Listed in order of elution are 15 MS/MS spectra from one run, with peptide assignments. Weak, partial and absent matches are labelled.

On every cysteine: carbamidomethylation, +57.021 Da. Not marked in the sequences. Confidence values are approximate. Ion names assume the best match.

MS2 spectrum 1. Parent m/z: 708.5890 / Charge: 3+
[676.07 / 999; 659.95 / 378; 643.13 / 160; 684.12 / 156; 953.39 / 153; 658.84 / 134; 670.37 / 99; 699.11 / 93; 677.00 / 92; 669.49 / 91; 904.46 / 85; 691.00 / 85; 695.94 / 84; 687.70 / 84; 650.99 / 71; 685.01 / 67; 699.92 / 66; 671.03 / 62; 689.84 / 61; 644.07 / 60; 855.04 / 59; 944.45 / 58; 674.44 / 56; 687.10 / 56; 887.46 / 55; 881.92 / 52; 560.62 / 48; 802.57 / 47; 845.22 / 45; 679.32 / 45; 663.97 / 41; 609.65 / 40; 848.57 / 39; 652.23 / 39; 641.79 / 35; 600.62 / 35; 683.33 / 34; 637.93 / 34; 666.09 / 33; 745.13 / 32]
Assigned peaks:
* 953.39 = y18^2
* 904.46 = y18-H3PO4^2
* 695.94 = b15-H3PO4^2
* 676.07 = precursor-H3PO4^3
Match: AM[+15.9949]GDEDSDESGGGS[+79.9663]PKPS[+79.9663]PK - 30%; AM[+15.9949]GDEDSDES[+79.9663]GGGS[+79.9663]PKPSPK - 15%; AM[+15.9949]GDEDSDES[+79.9663]GGGSPKPS[+79.9663]PK - 10%; AM[+15.9949]GDEDS[+79.9663]DESGGGS[+79.9663]PKPSPK - 5%
The fragments leave the site open.
Observed mass: 2122.745 Da

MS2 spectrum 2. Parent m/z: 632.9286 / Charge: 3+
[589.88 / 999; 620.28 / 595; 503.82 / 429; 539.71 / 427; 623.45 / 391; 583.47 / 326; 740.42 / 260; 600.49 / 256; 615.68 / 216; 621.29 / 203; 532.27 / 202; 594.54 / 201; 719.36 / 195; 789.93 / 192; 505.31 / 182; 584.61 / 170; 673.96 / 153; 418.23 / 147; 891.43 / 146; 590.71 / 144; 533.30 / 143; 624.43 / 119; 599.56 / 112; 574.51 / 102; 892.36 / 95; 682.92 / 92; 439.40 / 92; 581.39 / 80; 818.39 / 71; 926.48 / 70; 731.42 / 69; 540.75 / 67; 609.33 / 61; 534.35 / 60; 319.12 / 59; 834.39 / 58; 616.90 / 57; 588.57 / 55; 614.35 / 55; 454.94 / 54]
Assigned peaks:
* 319.12 = y3 +GSR
* 418.23 = y4 +V
* 533.30 = y5 +D
* 620.28 = y6 +S
* 719.36 = y7 +V
* 834.39 = y8 +D
* 891.43 = y9 +G
* 439.40 = b7^2
* 503.82 = b8^2 +E
* 532.27 = b9^2 +G
* 589.88 = b10^2 +D
* 682.92 = b12^2 +VS
* 740.42 = b13^2 +D
* 789.93 = b14^2 +V
* 818.39 = b15^2 +G
* 454.94 = b8-H3PO4^2
* 673.96 = b12-H2O^2
* 600.49 = precursor-H3PO4^3
* 534.35 = y5+i
* 621.29 = y6+i
* 892.36 = y9+i
Match: RHS[+79.9663]TEGEEGDVSDVGSR - 65%; RHST[+79.9663]EGEEGDVSDVGSR - 30%
The fragments leave the site open.
Observed mass: 1895.764 Da

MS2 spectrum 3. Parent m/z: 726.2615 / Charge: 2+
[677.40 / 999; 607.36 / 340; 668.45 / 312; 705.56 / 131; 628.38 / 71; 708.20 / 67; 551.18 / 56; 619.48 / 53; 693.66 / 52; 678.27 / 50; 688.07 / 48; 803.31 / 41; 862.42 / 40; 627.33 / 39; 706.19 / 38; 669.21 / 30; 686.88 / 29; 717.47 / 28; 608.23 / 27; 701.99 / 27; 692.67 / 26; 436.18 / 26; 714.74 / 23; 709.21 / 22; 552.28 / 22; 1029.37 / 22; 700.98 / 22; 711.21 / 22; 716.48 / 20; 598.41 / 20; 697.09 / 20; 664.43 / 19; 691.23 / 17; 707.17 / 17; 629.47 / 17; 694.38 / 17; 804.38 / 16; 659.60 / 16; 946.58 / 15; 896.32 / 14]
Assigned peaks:
* 436.18 = y3 +CEK
* 551.18 = y4 +D
* 862.42 = y7 +PTL
* 1029.37 = y8 +S[+79.9663]
* 607.36 = y10^2 +PS
* 803.31 = b8-H3PO4
* 677.40 = precursor-H3PO4^2
* 552.28 = y4+i
* 804.38 = b8-H3PO4+i
Match: S[+79.9663]APSS[+79.9663]PTLDCEK - 90%; S[+79.9663]APS[+79.9663]SPTLDCEK - 5%
The fragments leave the site open.
Mods: phosphorylation on S1 and phosphorylation on S5 | Chemical formula: C52H88N14O28P2S | Observed mass: 1450.508 Da | Residues the ladder does not order: S1-A2, P3-S4, P6-L8, C10-K12

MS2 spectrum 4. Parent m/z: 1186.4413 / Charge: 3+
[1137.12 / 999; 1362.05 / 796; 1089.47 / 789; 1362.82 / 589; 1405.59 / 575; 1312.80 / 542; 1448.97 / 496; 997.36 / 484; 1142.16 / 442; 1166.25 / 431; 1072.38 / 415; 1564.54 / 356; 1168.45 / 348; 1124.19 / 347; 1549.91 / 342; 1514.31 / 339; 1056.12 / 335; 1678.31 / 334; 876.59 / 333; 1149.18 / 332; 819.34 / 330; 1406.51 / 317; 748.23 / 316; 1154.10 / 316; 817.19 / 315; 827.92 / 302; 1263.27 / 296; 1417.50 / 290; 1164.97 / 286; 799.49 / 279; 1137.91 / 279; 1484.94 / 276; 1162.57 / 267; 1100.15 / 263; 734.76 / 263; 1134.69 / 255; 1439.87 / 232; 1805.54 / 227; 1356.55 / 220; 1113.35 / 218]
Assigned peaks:
* 819.34 = y8
* 1362.05 = y24^2
* 1405.59 = y25^2 +S
* 1448.97 = y26^2 +S
* 1484.94 = y27^2 +A
* 748.23 = b9
* 1162.57 = b13
* 1805.54 = b18
* 1113.35 = b22^2
* 1149.18 = b23^2 +A
* 1312.80 = b25^2 +CS[+79.9663]
* 734.76 = y14-H3PO4^2
* 799.49 = y15-H3PO4^2
* 1356.55 = y25-H3PO4^2
* 1263.27 = y22^2 or b25-H3PO4^2
* 1154.10 = precursor-H3PO4^3
Match: EGGGDSSASSPTEEEQEQGEM[+15.9949]SACS[+79.9663]DEGTAQEGK - 40%; EGGGDSSASSPTEEEQEQGEM[+15.9949]SACSDEGT[+79.9663]AQEGK - 30%; EGGGDSSASSPTEEEQEQGEM[+15.9949]S[+79.9663]ACSDEGTAQEGK - 15%
The fragments leave the site open.
Observed mass: 3556.302 Da

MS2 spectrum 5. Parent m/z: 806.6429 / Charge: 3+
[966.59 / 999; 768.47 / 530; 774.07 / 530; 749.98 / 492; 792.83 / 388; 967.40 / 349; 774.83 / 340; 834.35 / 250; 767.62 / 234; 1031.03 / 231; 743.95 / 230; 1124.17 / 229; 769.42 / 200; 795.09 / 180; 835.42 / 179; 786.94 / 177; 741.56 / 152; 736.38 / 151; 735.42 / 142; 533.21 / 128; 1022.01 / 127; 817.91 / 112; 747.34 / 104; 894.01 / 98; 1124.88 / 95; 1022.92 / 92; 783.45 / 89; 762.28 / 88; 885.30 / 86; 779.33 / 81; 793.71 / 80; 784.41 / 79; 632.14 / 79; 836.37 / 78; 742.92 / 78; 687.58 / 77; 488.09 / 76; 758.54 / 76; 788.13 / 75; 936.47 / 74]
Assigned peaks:
* 533.21 = y5
* 632.14 = y6 +V
* 747.34 = y7 +D
* 834.35 = y8 +S
* 792.83 = b14^2
* 894.01 = b16^2 +SD
* 743.95 = b14-H3PO4^2 or y14-H2O^2
* 774.07 = precursor-H3PO4^3
Match: S[+79.9663]CDNASAKSSDS[+79.9663]DVSDVSAISR - 20%; S[+79.9663]CDNASAKS[+79.9663]SDSDVSDVSAISR - 20%; S[+79.9663]CDNASAKSS[+79.9663]DSDVSDVSAISR - 20%; S[+79.9663]CDNAS[+79.9663]AKSSDSDVSDVSAISR - 10%
The fragments leave the site open.
Observed mass: 2416.907 Da

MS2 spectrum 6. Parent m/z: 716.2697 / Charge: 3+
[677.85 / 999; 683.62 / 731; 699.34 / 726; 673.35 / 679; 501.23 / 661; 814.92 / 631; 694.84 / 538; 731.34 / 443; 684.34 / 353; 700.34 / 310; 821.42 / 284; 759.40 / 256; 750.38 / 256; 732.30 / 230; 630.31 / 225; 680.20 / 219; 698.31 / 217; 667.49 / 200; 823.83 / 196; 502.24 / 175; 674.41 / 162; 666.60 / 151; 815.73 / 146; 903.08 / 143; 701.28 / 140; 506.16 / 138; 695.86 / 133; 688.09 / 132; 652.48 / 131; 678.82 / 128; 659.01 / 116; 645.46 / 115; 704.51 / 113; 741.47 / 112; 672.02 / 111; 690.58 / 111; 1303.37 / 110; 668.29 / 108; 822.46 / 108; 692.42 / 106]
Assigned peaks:
* 501.23 = y4
* 630.31 = y5 +E
* 731.34 = y6 +T
* 690.58 = y11^2
* 741.47 = y12^2 +T
* 821.42 = y13^2 +C
* 903.08 = y14^2 +Y
* 506.16 = b5
* 1303.37 = b11
* 652.48 = b11^2
* 759.40 = b13^2 +IT
* 692.42 = y12-H3PO4^2
* 750.38 = b13-H2O^2
* 814.92 = b14-H2O^2
* 683.62 = precursor-H3PO4^3
* 732.30 = y6+i
Match: SSPAYCTS[+79.9663]S[+79.9663]SDITEPEQK - 25%; SSPAYCTS[+79.9663]SS[+79.9663]DITEPEQK - 15%; SSPAYCTSS[+79.9663]S[+79.9663]DITEPEQK - 10%; SSPAYCT[+79.9663]S[+79.9663]SSDITEPEQK - 5%
The fragments leave the site open.
Observed mass: 2145.787 Da

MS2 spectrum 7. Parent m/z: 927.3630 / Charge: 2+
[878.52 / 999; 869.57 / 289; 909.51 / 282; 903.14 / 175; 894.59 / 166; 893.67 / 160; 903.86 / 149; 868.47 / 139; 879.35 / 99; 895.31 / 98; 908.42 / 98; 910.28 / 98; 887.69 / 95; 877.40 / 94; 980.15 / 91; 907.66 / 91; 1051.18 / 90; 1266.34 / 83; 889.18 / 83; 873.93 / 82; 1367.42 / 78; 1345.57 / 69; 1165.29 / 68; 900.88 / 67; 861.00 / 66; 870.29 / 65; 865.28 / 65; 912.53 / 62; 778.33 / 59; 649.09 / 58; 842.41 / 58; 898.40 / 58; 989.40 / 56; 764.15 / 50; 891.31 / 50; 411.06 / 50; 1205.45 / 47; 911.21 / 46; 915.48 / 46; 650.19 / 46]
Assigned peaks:
* 649.09 = y5
* 764.15 = y6 +D
* 865.28 = y7 +T
* 980.15 = y8 +D
* 1051.18 = y9 +A
* 1165.29 = y10 +N
* 1266.34 = y11 +T
* 1367.42 = y12 +T
* 842.41 = y15^2 +GQM
* 989.40 = b10
* 1205.45 = b12 +TD
* 878.52 = precursor-H3PO4^2
Match: GLGQMTTNADTDGDS[+79.9663]YK - 55%; GLGQMTTNADTDGDSY[+79.9663]K - 45%
The fragments leave the site open.
Observed mass: 1852.711 Da

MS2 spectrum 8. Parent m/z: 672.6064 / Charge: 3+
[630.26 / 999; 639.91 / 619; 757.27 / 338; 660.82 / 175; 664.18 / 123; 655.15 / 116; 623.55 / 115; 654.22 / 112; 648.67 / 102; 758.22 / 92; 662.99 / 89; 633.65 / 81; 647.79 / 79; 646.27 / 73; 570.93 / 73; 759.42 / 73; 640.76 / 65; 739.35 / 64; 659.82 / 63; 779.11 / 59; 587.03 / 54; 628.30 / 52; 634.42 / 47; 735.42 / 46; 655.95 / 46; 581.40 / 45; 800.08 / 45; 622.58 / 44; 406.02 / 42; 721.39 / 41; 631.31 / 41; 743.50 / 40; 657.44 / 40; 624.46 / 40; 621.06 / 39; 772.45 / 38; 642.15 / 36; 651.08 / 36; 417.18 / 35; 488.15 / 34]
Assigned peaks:
* 630.26 = y11^2
* 757.27 = b8
* 739.35 = b8-H2O
* 639.91 = precursor-H3PO4^3
* 758.22 = b8+i
Match: MGPSSSPIPS[+79.9663]PSPS[+79.9663]PTDSK - 20%; MGPSSSPIPS[+79.9663]PSPSPTDS[+79.9663]K - 20%; MGPSSSPIPS[+79.9663]PS[+79.9663]PSPTDSK - 20%; MGPSSSPIPSPS[+79.9663]PS[+79.9663]PTDSK - 10%
The fragments leave the site open.
Observed mass: 2014.797 Da

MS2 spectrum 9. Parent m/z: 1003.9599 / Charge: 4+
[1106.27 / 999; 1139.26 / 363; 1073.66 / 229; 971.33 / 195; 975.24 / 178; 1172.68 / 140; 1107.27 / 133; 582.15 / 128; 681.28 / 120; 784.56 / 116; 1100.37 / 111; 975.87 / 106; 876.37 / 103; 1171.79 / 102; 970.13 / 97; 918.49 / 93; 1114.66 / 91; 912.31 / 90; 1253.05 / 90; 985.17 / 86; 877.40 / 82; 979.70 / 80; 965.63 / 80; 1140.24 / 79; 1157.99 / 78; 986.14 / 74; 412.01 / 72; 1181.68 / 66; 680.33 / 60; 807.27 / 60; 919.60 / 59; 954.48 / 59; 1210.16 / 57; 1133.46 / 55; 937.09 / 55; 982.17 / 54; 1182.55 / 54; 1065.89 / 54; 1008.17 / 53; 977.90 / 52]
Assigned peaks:
* 876.37 = y9
* 784.56 = y15^2
* 985.17 = y18^2 +PHS[+79.9663]
* 1181.68 = y22^2
* 1210.16 = y23^2 +G
* 807.27 = y23^3
* 912.31 = y26^3 +GEE
* 1073.66 = y31^3
* 412.01 = b4-NH3
* 582.15 = b6-NH3
* 680.33 = b7-H2O
* 681.28 = b7-NH3
* 1106.27 = y32^3 or y33-H3PO4^3
* 1139.26 = y33^3 or y34-H3PO4^3
* 979.70 = precursor-H3PO4^4
Match: QENGAVVPLQAGDGEEGPAPQPHS[+79.9663]PPSTKT[+79.9663]PPANGAPPR - 45%; QENGAVVPLQAGDGEEGPAPQPHS[+79.9663]PPS[+79.9663]TKTPPANGAPPR - 20%; QENGAVVPLQAGDGEEGPAPQPHS[+79.9663]PPST[+79.9663]KTPPANGAPPR - 10%; QENGAVVPLQAGDGEEGPAPQPHSPPS[+79.9663]TKT[+79.9663]PPANGAPPR - 5%
The fragments leave the site open.
Observed mass: 4011.810 Da

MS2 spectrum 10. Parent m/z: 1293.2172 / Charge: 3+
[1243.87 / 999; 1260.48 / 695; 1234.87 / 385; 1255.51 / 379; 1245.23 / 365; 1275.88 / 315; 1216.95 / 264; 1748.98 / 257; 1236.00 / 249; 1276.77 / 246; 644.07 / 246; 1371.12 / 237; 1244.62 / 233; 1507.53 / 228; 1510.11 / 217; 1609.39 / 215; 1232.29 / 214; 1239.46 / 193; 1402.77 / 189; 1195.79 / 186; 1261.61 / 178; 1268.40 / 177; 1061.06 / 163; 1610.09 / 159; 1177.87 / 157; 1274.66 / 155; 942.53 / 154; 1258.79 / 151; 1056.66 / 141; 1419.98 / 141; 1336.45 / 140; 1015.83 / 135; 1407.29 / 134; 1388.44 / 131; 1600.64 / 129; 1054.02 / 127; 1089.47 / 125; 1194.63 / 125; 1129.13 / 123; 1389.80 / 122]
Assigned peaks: nothing assigned
Match: none found
Observed mass: 3876.630 Da

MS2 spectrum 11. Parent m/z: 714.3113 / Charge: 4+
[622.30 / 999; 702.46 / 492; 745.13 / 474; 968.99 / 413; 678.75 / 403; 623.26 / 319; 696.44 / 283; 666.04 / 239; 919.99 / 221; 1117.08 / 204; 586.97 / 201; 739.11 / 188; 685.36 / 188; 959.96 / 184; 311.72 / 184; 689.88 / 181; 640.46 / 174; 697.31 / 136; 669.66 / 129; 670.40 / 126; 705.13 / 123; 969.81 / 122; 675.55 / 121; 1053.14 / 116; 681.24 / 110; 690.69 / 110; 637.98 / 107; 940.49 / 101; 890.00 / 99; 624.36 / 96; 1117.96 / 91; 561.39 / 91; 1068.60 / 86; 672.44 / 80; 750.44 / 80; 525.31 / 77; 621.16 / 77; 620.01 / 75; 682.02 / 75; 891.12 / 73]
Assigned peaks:
* 525.31 = y5
* 622.30 = y6 +P
* 311.72 = y6^2
* 750.44 = y7 +Q
* 620.01 = b10^2
* 670.40 = b11^2 +T
* 940.49 = b15^2
* 968.99 = b16^2 +G
* 1053.14 = b18^2 +PA
* 1117.08 = b19^2 +Q
* 621.16 = b11-H3PO4^2
* 678.75 = b12-H3PO4^2
* 919.99 = b16-H3PO4^2
* 959.96 = b16-H2O^2
* 689.88 = precursor-H3PO4^4
* 623.26 = y6+i
Match: FPVREDLS[+79.9663]DVTDEDT[+79.9663]GPAQPPPPSK - 55%; FPVREDLS[+79.9663]DVT[+79.9663]DEDTGPAQPPPPSK - 20%; FPVREDLSDVT[+79.9663]DEDT[+79.9663]GPAQPPPPSK - 10%
The fragments leave the site open.
Observed mass: 2853.216 Da

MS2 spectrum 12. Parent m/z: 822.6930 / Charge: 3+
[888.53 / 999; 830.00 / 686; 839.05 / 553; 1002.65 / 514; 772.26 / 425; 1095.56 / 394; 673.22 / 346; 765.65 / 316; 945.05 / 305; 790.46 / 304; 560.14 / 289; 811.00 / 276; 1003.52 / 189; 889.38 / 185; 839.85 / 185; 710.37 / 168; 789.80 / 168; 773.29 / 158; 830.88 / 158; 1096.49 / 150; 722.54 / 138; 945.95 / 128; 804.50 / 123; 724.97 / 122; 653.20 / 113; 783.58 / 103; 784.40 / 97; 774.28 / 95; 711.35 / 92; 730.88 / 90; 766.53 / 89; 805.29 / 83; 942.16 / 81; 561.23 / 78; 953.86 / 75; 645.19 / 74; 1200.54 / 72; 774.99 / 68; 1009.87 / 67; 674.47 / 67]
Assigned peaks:
* 653.20 = y11^2
* 710.37 = y12^2 +N
* 839.05 = y14^2 +EQ
* 888.53 = y15^2 +V
* 945.05 = y16^2 +L
* 1002.65 = y17^2 +D
* 1095.56 = y19^2 +GE
* 730.88 = y19^3
* 1200.54 = y10-H2O
* 953.86 = y17-H3PO4^2
* 673.22 = b6-H2O
* 772.26 = b7-H2O
* 773.29 = b7-H2O+i
Match: EFGEDLVEQNSSYVQDS[+79.9663]PSKK - 65%; EFGEDLVEQNSSYVQDSPS[+79.9663]KK - 15%
The fragments leave the site open.
Observed mass: 2465.057 Da

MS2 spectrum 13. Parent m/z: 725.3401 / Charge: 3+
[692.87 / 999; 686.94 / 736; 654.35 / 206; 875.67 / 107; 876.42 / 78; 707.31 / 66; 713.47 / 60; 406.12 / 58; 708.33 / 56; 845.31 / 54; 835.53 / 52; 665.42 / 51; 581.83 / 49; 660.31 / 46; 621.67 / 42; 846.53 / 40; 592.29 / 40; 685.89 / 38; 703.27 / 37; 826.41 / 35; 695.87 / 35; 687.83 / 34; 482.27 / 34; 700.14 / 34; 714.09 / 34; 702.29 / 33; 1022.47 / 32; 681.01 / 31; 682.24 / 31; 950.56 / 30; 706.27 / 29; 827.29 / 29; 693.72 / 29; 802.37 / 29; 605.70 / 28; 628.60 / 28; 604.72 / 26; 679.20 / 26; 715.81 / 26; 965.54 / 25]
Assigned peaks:
* 406.12 = y3 +MQK
* 592.29 = y5 +SV
* 581.83 = y10^2
* 482.27 = b5
* 845.31 = b8 +SLY
* 702.29 = y6-H2O
* 875.67 = b16-H2O^2
* 965.54 = b18-H3PO4^2
* 654.35 = b12-H2O^2 or a7
* 692.87 = precursor-H3PO4^3
Match: LPTAVSLYS[+79.9663]PTDEQSVMQK - 80%
Observed mass: 2172.998 Da

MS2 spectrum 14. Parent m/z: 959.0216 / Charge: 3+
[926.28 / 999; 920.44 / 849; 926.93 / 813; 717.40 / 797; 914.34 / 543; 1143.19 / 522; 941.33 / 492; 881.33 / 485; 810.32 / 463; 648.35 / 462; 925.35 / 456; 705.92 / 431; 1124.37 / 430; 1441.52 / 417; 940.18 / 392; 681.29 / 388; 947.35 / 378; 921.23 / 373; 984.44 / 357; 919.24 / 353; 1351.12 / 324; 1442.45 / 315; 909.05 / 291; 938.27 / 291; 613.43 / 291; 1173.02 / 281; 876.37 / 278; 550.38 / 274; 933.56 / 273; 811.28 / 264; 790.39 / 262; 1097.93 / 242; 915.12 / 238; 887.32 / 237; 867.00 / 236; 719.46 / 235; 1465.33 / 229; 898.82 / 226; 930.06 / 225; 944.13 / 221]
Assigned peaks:
* 550.38 = y4
* 681.29 = y5 +M
* 810.32 = y6 +E
* 881.33 = y7 +A
* 1124.37 = y10 +GGE
* 613.43 = y11^2 +T
* 705.92 = y14^2 +GGA
* 1465.33 = b12
* 790.39 = b14^2 +GG
* 876.37 = b16^2 +AT
* 933.56 = b18^2 +GG
* 1097.93 = b21^2 +EAE
* 1351.12 = b25^2
* 984.44 = b20-H3PO4^2
* 926.28 = precursor-H3PO4^3
* 811.28 = y6+i
Match: VQEAQDS[+79.9663]DS[+79.9663]DTEGGATGGEAEMDFLR - 60%; VQEAQDS[+79.9663]DSDT[+79.9663]EGGATGGEAEMDFLR - 10%; VQEAQDSDS[+79.9663]DT[+79.9663]EGGATGGEAEMDFLR - 10%
The fragments leave the site open.
Observed mass: 2874.043 Da

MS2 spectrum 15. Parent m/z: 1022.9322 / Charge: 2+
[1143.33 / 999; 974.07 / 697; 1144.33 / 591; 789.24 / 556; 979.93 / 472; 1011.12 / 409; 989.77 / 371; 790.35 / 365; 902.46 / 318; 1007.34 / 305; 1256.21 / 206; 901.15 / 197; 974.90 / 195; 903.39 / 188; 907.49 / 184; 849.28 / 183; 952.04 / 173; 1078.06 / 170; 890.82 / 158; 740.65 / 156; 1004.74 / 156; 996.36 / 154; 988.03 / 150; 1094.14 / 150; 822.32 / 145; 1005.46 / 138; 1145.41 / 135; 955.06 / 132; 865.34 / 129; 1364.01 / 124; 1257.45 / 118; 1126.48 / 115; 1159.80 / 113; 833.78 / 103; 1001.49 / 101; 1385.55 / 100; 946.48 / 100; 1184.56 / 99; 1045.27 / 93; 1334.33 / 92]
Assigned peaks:
* 865.34 = y7
* 1143.33 = y9 +PT[+79.9663]
* 1256.21 = y10 +L
* 789.24 = b6
* 902.46 = b7 +L
* 1045.27 = y9-H3PO4
* 1385.55 = y12-H3PO4
* 974.07 = precursor-H3PO4^2
* 790.35 = b6+i
* 903.39 = b7+i
* 1144.33 = y9+i
Match: [+42.0106]-MQEMNLLPT[+79.9663]PES[+79.9663]PVTR - 80%; [+42.0106]-MQEMNLLPT[+79.9663]PESPVT[+79.9663]R - 5%
The fragments leave the site open.
Observed mass: 2043.850 Da

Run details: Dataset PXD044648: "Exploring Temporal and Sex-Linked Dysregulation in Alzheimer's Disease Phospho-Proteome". The sample originates from Mus musculus. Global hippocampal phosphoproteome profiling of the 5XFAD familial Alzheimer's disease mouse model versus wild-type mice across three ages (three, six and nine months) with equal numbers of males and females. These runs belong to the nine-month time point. The sample: material: hippocampus; time: 9 months of age; extract: TiO2-enriched phosphopeptides. The protein sample was treated with trypsin for digestion. Instrument and fragmentation method: LTQ Orbitrap Elite, CID. MS2 resolution: low (0.5 m/z tolerance).